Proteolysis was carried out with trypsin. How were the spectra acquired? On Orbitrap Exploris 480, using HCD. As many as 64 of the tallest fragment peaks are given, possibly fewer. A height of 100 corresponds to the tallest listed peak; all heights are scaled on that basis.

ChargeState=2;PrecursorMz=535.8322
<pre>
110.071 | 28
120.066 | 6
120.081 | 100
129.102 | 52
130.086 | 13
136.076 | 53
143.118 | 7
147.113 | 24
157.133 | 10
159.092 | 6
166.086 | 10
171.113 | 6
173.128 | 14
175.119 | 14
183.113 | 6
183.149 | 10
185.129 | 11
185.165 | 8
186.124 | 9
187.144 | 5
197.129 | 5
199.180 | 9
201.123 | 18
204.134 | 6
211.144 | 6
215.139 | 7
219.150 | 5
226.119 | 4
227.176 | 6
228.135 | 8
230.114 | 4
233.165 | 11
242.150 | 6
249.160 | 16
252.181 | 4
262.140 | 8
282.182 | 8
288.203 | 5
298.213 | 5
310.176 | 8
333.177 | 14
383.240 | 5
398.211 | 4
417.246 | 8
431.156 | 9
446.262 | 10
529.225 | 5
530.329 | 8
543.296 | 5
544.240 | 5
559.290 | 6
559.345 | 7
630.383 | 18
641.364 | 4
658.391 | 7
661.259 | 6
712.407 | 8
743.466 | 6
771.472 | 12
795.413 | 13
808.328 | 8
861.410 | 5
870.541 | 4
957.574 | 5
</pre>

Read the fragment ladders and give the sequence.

Taking the precursor at m/z 535.8322 with its charge of 2+, we get a neutral mass of 1069.650 Da.

y ladder as read from the C-terminus, with water plus a proton (19.018) as the base:
y1 147.113: +128.095 = K
y2 204.134: +57.021 = G
y4 417.246: +213.112 = a gap that may be G + R, or N + V (this step gives no order)
y5 530.329: +113.083 = L/I
y6 658.391: +128.062 = Q
y7 771.472: +113.081 = L/I
y8 870.541: +99.069 = V
y9 957.574: +87.033 = S
Subtracting the last y ion from MH+: 113.08 = L/I

Reading, N- to C-terminus: LSVLQL[213.112]GK (unresolved stretches are given as masses). Each L may be isoleucine.

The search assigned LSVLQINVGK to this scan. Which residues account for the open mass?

213.112: NV, 213.111 by calculation
The whole peptide comes to 1069.650 Da, against 1069.650 measured.

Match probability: 99%
Explained peaks:
ion	m/z
y1-H2O	129.102
y1	147.113
b2	201.123
a2	173.128
y1-NH3	130.086
y7	771.472
y5	530.329
b3-H2O	282.182
y4	417.246
y6	658.391
b2-H2O	183.113
y2	204.134
y9	957.574
y6-NH3	641.364
y8	870.541
Probably co-isolated: GKPTNSEFIALIADK/3 at m/z 535.30, with b2 186.124, y2 262.140, y3 333.177, y4 446.262, y5 559.345, y6 630.383, y7 743.466, b8 861.410